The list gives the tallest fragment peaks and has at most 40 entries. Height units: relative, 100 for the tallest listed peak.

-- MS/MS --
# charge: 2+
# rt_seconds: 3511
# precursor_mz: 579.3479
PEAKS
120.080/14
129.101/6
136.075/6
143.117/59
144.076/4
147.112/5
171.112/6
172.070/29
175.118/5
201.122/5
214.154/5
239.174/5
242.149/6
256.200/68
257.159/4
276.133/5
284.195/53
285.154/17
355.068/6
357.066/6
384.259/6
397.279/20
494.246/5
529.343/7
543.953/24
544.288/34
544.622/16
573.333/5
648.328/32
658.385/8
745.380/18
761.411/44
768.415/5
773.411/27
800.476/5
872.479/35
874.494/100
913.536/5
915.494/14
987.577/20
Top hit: [+57.0215]-LLIIGNSSVGK (very low) / [+57.0215]-LLLIGNSSVGK (very low) / [+57.0215]-ILIIGNSSVGK (very low)
I/L variants: identical fragment masses.
Neutral mass: 1156.681 Da
Labelled peaks, assuming the first: 129.101 [y1-H2O], 143.117 [a1], 144.076 [GN-CO internal], 147.112 [y1], 171.112 [b1], 172.070 [GN internal], 256.200 [a2], 284.195 [b2], 285.154 [IGN internal], 397.279 [b3], 648.328 [y7], 761.411 [y8], 874.494 [y9], 987.577 [y10]

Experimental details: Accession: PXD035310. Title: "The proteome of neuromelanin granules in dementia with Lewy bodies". This one is from Homo sapiens. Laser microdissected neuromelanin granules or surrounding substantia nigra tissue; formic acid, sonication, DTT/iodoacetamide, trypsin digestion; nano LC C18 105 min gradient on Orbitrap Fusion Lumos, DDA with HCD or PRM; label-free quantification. Digestion was done with trypsin. Measured on Orbitrap Fusion Lumos (HCD).